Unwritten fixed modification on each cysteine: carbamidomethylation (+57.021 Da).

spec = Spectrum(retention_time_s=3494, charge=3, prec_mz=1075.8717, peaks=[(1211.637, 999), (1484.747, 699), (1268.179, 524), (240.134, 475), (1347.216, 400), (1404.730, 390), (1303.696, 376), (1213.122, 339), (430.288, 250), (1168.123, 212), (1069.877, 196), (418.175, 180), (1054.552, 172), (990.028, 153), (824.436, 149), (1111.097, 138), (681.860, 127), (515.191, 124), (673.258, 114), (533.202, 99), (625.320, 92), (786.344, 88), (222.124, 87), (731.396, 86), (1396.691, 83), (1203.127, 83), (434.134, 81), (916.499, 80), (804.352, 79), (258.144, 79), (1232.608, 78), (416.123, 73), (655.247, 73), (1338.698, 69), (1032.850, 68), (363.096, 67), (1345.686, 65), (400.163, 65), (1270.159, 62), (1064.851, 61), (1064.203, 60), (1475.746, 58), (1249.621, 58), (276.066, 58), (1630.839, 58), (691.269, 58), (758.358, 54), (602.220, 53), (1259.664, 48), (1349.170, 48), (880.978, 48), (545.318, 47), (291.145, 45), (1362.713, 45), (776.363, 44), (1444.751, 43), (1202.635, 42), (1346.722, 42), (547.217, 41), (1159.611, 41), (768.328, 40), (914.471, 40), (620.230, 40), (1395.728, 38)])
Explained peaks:
b2-H2O+	240.134
b2+	258.144
CD internal	276.066
CDS internal	363.096
b3-H2O+	400.163
b3+	418.175
y3+	430.288
CDSA internal	434.134
b4-H2O+	515.191
b4+	533.202
y4+	545.318
b5-H2O+	602.220
b5+	620.230
y11++	625.320
b6-H2O+	673.258
y12++	681.860
b6+	691.269
y13++	731.396
a7+	776.363
b7-H2O+	786.344
b7+	804.352
y14++	824.436
y15++	880.978
y8-NH3+	914.471
y16++	916.499
y17++	990.028
y18++	1054.552
precursor-H2O+++	1069.877
y19++	1111.097
y20-NH3++	1159.611
y20++	1168.123
y21-H2O++	1202.635
y21-NH3++	1203.127
y21++	1211.637
y11-NH3+	1232.608
y11+	1249.621
y22-NH3++	1259.664
y22++	1268.179
y23++	1303.696
y24-NH3++	1338.698
y12-NH3+	1345.686
y24++	1347.216
y12+	1362.713
y25-H2O++	1395.728
y25++	1404.730
y13-NH3+	1444.751
y26-H2O++	1475.746
y26++	1484.747
y14-NH3+	1630.839
Top candidate: EKCDSAISNLEFAIWVLGNFGTVEDVRR, 99%
PTMs: only the fixed ones | Chemical formula: C142H221N39O45S | Precursor mass error: +0.3 ppm | Bonds covered: 18 of 27

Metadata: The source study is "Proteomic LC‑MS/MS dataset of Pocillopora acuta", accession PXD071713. The sample material stems from Pocillopora acuta. The sample: material: whole larvae (pool of 10); time: stage 4 settler. Enzymatic digestion was performed using trypsin. Acquired on Q Exactive HF with HCD.